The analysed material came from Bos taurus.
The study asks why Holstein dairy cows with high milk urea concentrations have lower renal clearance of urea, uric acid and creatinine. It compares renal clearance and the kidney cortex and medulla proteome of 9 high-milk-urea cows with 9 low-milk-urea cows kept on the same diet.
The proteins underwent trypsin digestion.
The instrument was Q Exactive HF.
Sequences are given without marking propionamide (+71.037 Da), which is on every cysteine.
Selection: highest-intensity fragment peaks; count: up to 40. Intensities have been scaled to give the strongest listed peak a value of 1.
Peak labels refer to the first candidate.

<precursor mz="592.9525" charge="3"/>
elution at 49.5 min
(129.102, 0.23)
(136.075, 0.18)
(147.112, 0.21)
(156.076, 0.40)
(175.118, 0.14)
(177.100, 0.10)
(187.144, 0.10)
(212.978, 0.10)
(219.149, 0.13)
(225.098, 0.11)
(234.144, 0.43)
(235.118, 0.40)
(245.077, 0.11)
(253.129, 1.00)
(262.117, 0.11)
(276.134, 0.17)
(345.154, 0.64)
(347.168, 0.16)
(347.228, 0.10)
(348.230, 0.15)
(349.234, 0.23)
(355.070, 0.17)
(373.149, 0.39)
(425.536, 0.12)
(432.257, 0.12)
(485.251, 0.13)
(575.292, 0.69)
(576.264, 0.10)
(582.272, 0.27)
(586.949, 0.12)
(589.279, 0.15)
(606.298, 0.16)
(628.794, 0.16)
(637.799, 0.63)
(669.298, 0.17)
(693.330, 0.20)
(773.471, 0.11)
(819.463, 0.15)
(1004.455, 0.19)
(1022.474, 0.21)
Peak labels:
156.076 y1
253.129 y2
582.272 y5
669.298 y6
589.279 y12^2+
637.799 y13^2+
235.118 y2-H2O
628.794 y13-H2O^2+
225.098 b3-H2O
373.149 b4-NH3
485.251 b5-H2O
586.949 parent-H2O^3+
262.117 int(GGF)
Peptide call: QGGFLPGGGSLHSPMTPH - probable, 90%
Modifications: none; Chemical formula: C78H117N23O23S; Calculated monoisotopic mass: 1775.8413 Da; Mass error: -3.2 ppm; Intensity explained: 43%; Backbone bonds with an ion: 6 of 17; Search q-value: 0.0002; Protein's organism: Bos taurus; Order not fixed by the main ion series: Q1-L5, G7-H12, P14-T16